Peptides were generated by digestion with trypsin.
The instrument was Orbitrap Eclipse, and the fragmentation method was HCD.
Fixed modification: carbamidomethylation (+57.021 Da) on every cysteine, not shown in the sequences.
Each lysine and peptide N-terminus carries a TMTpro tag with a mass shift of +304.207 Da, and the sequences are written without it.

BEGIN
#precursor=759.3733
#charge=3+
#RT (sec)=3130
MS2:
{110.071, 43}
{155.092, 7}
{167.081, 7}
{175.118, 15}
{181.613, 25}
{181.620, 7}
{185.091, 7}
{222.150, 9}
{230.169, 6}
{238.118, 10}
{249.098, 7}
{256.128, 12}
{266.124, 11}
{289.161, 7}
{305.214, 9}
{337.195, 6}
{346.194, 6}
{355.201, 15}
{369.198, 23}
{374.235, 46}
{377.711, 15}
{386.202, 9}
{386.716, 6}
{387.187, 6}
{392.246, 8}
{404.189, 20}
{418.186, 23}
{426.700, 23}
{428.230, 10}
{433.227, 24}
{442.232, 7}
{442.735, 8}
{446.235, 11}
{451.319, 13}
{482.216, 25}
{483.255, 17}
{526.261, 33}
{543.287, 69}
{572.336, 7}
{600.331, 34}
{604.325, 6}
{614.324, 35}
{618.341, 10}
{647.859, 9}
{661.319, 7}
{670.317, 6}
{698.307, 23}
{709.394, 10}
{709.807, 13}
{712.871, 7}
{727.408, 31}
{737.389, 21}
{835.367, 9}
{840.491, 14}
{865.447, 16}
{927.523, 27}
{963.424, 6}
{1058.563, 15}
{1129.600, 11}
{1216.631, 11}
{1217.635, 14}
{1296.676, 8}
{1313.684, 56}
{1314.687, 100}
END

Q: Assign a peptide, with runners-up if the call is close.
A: S[Phospho]PEHQPSAMSLLAPPSSR (99%)

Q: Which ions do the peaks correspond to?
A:
110.071 H immonium
167.081 internal PS-H2O
175.118 y1
185.091 internal PS
238.118 internal PSA-H2O
256.128 internal PSA
266.124 internal HQ
305.214 whole tag
355.201 y7-H2O^2
369.198 b4-H3PO4^2
418.186 b4^2
433.227 b5-H3PO4^2
446.235 y4
482.216 b5^2
526.261 y5-NH3
543.287 y5
600.331 b3-H3PO4
614.324 y6
670.317 a3
698.307 b3
709.394 y7-H2O
709.807 b10-H2O^2
727.408 y7
737.389 b4-H3PO4
835.367 b4
840.491 y8
865.447 b5-H3PO4
927.523 y9
963.424 b5
1058.563 y10
1129.600 y11
1216.631 y12
1217.635 y12 iso1
1313.684 y13

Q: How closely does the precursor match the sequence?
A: Calc. m/z 759.3737, error -0.5 ppm.

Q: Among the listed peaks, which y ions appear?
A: y1, y4, y5, y6, y7, y8, y9, y10, y11, y12 and y13.

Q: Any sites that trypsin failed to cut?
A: It has none.